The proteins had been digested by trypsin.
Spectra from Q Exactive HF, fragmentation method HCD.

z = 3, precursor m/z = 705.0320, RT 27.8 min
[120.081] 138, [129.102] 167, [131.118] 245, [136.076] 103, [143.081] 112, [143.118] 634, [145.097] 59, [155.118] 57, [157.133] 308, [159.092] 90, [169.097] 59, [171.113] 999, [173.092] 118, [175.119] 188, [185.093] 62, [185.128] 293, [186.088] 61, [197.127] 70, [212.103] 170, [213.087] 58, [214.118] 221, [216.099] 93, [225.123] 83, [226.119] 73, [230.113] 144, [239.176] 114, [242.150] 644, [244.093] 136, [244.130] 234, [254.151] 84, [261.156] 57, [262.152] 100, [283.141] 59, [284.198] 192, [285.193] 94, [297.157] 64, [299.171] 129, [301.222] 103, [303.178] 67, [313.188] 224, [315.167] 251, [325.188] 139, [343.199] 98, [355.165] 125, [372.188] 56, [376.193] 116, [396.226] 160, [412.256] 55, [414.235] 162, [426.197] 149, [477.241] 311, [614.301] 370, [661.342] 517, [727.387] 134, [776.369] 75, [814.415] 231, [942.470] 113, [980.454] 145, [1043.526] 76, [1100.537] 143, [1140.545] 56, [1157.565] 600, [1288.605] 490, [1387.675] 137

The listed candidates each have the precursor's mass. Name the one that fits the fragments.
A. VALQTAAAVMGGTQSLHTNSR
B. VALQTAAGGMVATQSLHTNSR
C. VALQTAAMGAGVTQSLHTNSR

Pick A, VALQTAAAVMGGTQSLHTNSR. Ion matches (b and y): 16 for A, 12 for B and 12 for C.

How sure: confident, 99%
Marked peaks:
143.081	int. AA
143.118	a2
145.097	int. TA-CO
157.133	int. AL-CO
171.113	b2
173.092	int. TA
175.119	y1
185.128	int. AL
212.103	int. QT-H2O
214.118	int. AAA
216.099	int. QS
226.119	int. TAA-H2O
230.113	int. QT
242.150	int. LQ
244.130	int. TAA
262.152	y2
284.198	b3
313.188	int. ALQ
315.167	int. TAAA
325.188	int. LQT-H2O
343.199	int. LQT
372.188	int. QTAA
376.193	y3
412.256	b4
414.235	int. ALQT
477.241	y4
614.301	y5
727.387	y6
814.415	y7
942.470	y8
1043.526	y9
1100.537	y10
1140.545	y11-NH3
1157.565	y11
1288.605	y12
1387.675	y13